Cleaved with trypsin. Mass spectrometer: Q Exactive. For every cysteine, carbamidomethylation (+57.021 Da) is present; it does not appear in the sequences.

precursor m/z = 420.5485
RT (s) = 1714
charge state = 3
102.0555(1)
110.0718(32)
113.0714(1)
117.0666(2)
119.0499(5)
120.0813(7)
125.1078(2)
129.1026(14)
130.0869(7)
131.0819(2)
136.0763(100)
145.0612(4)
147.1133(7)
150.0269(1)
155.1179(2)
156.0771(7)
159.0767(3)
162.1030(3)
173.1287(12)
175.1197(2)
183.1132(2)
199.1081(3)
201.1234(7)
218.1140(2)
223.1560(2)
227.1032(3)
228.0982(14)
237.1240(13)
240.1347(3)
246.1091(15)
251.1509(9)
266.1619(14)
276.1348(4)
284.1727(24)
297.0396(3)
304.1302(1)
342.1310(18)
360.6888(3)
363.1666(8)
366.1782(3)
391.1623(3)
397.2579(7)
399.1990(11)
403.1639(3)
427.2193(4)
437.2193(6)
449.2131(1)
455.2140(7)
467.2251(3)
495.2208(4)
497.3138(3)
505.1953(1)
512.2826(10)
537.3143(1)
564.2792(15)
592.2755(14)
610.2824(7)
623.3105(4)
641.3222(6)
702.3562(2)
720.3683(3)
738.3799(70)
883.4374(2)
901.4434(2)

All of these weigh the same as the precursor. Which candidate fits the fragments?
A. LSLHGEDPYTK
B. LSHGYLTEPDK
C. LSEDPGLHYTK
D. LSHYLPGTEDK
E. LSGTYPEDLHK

Option E: LSGTYPEDLHK.

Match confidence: 0.99
Peak labels:
| m/z | ion |
|---|---|
| 147.11 | y1 +K |
| 284.17 | y2 +H |
| 397.26 | y3 +L |
| 512.28 | y4 +D |
| 641.32 | y5 +E |
| 738.38 | y6 +P |
| 901.44 | y7 +Y |
| 201.12 | b2 +LS |
| 129.10 | y1-H2O |
| 130.09 | y1-NH3 |
| 266.16 | y2-H2O |
| 623.31 | y5-H2O |
| 720.37 | y6-H2O |
| 360.69 | y6-H2O 2+ |
| 883.44 | y7-H2O |
| 183.11 | b2-H2O |
| 240.13 | b3-H2O |
| 173.13 | a2 |
| 117.07 | internal-SG-CO |
| 131.08 | internal-GT-CO |
| 145.06 | internal-SG |
| 159.08 | internal-GT |
| 199.11 | internal-PE-CO |
| 223.16 | internal-LH-CO |
| 227.10 | internal-PE |
| 228.10 | internal-SGT-H2O |
| 246.11 | internal-SGT |
| 251.15 | internal-LH |
| 342.13 | internal-PED |
| 366.18 | internal-DLH |
| 455.21 | internal-PEDL |
| 495.22 | internal-EDLH |
| 505.20 | internal-YPED |
| 592.28 | internal-PEDLH |
| 102.06 | imm(E) |
| 110.07 | imm(H) |
| 136.08 | imm(Y) |